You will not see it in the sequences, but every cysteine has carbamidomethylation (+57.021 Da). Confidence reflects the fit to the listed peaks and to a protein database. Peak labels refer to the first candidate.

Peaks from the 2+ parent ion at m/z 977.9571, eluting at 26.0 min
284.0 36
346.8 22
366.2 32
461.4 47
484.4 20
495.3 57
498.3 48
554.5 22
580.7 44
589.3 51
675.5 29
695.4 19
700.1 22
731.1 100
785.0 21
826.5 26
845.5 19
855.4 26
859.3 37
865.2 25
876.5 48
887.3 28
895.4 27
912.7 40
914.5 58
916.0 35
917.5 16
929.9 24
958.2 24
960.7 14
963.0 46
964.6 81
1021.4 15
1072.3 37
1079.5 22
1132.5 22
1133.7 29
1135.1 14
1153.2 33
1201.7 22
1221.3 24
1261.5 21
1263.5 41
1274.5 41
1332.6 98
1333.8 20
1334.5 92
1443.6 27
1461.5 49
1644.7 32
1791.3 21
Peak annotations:
589.3 → y6
859.3 → y9 +AAQ
1132.5 → y12 +SGE
1261.5 → y13 +E
1332.6 → y14 +A
731.1 → y15²⁺ +Q
912.7 → y18²⁺ +YAE
366.2 → b3 +MYA
1443.6 → y15-NH3
1079.5 → b10-NH3
1221.3 → b12-NH3
Rank 1: MYAEQAESGEAAQGGEKAK
Confidence in the match: 0.90
Elemental formula: C80H127N23O32S; Matched intensity: 26%; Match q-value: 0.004; Order taken from the database: Y2-A3, S8-E10, A11-Q13, G14-K19

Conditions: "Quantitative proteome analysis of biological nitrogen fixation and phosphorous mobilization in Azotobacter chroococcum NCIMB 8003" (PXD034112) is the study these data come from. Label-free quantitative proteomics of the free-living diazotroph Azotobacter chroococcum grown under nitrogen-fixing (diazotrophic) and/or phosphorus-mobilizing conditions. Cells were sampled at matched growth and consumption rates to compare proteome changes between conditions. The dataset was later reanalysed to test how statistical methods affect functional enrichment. Sample details: organism: Azotobacter chroococcum; strain: NCIMB 8003; material: cells. Proteins were digested with trypsin. Note that the data were acquired on Orbitrap Fusion with CID fragmentation. Fragment masses are of low resolution, good to about 0.5 m/z.